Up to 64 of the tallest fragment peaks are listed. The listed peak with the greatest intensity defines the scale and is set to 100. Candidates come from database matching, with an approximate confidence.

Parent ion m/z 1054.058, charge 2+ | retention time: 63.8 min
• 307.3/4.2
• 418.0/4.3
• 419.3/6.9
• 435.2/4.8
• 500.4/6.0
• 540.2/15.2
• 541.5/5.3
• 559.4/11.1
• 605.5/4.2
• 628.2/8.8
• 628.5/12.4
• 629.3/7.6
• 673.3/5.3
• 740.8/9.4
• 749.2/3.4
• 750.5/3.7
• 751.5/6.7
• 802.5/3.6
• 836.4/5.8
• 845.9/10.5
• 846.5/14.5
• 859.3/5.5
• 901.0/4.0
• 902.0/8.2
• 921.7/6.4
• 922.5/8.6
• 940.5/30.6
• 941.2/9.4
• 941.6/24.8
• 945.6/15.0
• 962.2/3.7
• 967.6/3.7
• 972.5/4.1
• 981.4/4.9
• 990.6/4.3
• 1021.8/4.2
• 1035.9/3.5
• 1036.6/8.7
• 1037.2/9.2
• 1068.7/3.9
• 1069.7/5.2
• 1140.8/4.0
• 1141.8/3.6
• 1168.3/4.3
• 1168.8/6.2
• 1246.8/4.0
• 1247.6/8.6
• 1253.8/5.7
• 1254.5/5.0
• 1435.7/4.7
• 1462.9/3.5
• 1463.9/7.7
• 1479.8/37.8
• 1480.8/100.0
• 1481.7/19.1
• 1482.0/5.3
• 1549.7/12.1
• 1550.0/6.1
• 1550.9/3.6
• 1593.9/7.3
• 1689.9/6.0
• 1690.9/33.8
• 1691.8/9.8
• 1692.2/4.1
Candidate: FAAQPIPENAKPGLNPEVSK (0.90)
Modified residues: none
Theoretical neutral mass: 2106.1110 Da
Bond coverage: 7 of 19
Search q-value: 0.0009
Protein: Proteasome activator PA28 C-terminal domain-containing protein (AB1Y20_011369, A0AB34IMN9)
Position in protein: 45-64
Species: Prymnesium parvum
Neutral mass: 2106.101 Da
Residues whose order the peaks leave open: F1-Q4, P5-I6, P7-E8, N9-A10, P12-L14, P16-K20
Identified fragments: 559.4: y5 | 673.3: y6 | 940.5: y9 | 1068.7: y10 | 1253.8: y12 | 1479.8: y14 | 740.8: y14²⁺ | 1689.9: y16 | 845.9: y16²⁺ | 628.5: b6 | 922.5: y9-H2O | 836.4: b8-H2O | 1246.8: b12-H2O | 1247.6: b12-NH3

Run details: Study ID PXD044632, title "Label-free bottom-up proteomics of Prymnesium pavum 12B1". Material from Prymnesium parvum was analysed. Sample conditions: strain: 12B1; material: lyophilized cell pellet; extract: tryptic peptides (urea/SDS lysate). Proteolysis: trypsin. The instrument in this experiment was Orbitrap Fusion; ions were fragmented by CID. MS2 resolution: low (0.5 m/z tolerance).